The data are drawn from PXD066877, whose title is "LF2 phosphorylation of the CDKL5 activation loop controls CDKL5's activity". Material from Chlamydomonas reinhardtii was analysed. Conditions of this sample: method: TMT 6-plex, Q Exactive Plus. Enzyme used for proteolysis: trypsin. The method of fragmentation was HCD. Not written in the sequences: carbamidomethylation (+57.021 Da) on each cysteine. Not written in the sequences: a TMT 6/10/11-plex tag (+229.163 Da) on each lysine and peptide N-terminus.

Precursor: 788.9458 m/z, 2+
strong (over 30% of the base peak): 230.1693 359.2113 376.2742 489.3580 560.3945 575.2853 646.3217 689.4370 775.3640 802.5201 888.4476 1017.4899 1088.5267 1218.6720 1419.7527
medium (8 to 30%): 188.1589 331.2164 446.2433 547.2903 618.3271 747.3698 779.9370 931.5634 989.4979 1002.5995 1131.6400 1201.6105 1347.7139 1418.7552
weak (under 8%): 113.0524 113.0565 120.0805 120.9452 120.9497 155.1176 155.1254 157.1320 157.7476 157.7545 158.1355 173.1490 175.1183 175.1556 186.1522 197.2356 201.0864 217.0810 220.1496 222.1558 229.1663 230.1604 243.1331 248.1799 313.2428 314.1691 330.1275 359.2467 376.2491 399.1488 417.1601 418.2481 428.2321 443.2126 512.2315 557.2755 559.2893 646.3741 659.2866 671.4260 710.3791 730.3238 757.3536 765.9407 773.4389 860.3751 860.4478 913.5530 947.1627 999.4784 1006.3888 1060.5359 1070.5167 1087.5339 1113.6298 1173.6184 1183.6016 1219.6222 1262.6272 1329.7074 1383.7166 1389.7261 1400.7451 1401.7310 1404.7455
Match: ESEAELEALK 99%
Calculated mass: 1575.8761 Da; Matched intensity: 84%; Bonds covered: 9 of 9; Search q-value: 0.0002; From protein: Trichohyalin-plectin-homology domain-containing protein (CHLRE_14g629200v5, A8IUX7)
Fragment assignments: y1+ = 376.2742; y2+ = 489.3580; y3+ = 560.3945; y4+ = 689.4370; y5+ = 802.5201; y6+ = 931.5634; y7+ = 1002.5995; y8+ = 1131.6400; y9+ = 1218.6720; b1+ = 359.2113; b2+ = 446.2433; b3+ = 575.2853; b4+ = 646.3217; b5+ = 775.3640; b6+ = 888.4476; b7+ = 1017.4899; b8+ = 1088.5267; b9+ = 1201.6105; y1-NH3+ = 359.2467; y4-H2O+ = 671.4260; y6-H2O+ = 913.5530; y8-H2O+ = 1113.6298; b2-H2O+ = 428.2321; b3-H2O+ = 557.2755; b5-H2O+ = 757.3536; b7-H2O+ = 999.4784; b8-H2O+ = 1070.5167; b9-H2O+ = 1183.6016; a1+ = 331.2164; a2+ = 418.2481; a3+ = 547.2903; a4+ = 618.3271; a5+ = 747.3698; a6+ = 860.4478; a7+ = 989.4979; a8+ = 1060.5359; a9+ = 1173.6184; prec-H2O++ = 779.9370; internal EA = 201.0864; internal SE = 217.0810; internal EL = 243.1331; internal AEL = 314.1691; internal EAE = 330.1275; internal SEAE = 417.1601; internal EAEL = 443.2126; intact tag = 230.1693